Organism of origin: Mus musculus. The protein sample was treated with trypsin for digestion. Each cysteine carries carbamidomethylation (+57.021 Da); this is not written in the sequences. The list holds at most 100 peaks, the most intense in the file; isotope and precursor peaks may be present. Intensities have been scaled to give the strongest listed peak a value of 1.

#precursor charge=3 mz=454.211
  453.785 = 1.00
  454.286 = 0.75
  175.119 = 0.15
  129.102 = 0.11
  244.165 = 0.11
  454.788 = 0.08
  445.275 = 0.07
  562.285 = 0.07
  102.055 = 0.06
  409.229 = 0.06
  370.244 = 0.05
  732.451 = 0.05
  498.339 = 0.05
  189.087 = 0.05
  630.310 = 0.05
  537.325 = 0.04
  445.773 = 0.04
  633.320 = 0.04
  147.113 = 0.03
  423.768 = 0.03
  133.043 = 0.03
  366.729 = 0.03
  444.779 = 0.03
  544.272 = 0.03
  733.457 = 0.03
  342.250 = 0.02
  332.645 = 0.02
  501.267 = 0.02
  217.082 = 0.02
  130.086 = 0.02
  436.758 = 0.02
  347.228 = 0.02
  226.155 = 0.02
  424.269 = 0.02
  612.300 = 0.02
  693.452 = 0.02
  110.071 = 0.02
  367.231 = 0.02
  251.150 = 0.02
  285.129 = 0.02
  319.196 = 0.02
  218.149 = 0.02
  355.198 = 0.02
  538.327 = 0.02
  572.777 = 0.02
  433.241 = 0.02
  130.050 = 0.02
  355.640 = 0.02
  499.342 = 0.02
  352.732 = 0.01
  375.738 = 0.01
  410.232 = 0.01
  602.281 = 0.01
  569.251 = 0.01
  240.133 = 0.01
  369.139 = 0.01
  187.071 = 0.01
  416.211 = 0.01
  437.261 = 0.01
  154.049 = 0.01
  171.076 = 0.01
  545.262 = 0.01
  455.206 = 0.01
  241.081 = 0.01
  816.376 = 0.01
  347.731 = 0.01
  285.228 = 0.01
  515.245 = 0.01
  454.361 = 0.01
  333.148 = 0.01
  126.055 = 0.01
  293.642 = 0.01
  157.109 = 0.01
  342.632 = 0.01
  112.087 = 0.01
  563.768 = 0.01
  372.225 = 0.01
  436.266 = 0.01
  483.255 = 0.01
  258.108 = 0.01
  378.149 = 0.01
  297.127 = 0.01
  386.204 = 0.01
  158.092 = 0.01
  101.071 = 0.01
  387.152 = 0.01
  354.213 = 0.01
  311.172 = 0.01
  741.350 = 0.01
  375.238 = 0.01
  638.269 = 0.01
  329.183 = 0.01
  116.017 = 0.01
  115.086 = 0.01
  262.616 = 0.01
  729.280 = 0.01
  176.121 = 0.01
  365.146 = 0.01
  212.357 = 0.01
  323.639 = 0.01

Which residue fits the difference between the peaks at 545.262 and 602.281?
The gap is 57.019, which matches glycine (G), residue mass 57.021.

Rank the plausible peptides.
SEKAEGEEEQPK (secure)

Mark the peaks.
mz,ion
147.113,y1
244.165,y2
372.225,y3
501.267,y4
630.310,y5
816.376,y7
572.777,y10^2
217.082,b2
416.211,b4
545.262,b5
602.281,b6
129.102,y1-H2O
130.086,y1-NH3
226.155,y2-H2O
354.213,y3-H2O
355.198,y3-NH3
483.255,y4-H2O
612.300,y5-H2O
741.350,y6-H2O
563.768,y10-H2O^2
189.087,a2
258.108,AEG internal
311.172,EKA-H2O internal
329.183,EKA internal
369.139,EEQ-H2O internal
386.204,KAEG internal
387.152,EEQ internal
101.071,imm(Q)
102.055,imm(E)
Probably co-isolated: IHM(ox)GNCAENTAK (3+, m/z 454.54): y2 218.149, b2 251.150, y3 319.196, y4 433.241, b4 455.206, y5 562.285, b5 569.251, y6 633.320, b6 729.280